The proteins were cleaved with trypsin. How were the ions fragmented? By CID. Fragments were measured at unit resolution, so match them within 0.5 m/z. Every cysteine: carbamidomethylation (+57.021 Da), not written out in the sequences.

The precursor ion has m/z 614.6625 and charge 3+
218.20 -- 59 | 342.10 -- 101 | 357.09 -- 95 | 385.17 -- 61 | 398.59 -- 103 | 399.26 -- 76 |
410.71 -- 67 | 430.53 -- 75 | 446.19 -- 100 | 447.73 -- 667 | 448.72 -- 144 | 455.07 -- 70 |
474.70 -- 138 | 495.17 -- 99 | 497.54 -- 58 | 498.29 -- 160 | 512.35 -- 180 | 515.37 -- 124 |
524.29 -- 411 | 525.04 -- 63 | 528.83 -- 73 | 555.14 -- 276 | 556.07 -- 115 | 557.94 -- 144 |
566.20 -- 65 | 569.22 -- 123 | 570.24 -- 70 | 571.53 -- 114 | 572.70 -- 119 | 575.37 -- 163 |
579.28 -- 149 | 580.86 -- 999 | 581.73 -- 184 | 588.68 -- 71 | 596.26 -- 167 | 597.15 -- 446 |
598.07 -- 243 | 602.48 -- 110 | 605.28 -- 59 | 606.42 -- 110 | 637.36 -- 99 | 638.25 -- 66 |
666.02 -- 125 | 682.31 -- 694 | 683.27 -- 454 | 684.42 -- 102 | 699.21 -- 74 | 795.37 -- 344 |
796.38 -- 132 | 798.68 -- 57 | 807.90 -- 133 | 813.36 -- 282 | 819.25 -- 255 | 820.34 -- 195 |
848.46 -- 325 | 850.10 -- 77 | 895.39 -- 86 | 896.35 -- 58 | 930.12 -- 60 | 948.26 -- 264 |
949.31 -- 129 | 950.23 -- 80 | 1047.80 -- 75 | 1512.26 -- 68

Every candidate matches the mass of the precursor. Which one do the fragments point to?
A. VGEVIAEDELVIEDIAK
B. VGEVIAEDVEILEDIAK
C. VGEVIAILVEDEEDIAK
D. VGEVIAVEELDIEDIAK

C
Matched b and y ions by option: 10 for A, 11 for B, 15 for C and 7 for D.

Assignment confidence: near certain, 99%
Peak identities: 218.20 -> y2; 357.09 -> a4; 385.17 -> b4; 398.59 -> b8^2+; 446.19 -> y4; 447.73 -> b9^2+; 474.70 -> y8^2+; 498.29 -> b5; 512.35 -> b10^2+; 515.37 -> y9-18^2+; 524.29 -> y9^2+; 569.22 -> b6; 575.37 -> y5; 580.86 -> y10^2+; 637.36 -> y11^2+; 682.31 -> b7; 795.37 -> b8; 796.38 -> b8 M+1; 813.36 -> b15^2+; 819.25 -> y7; 848.46 -> b16^2+; 948.26 -> y8; 949.31 -> y8 M+1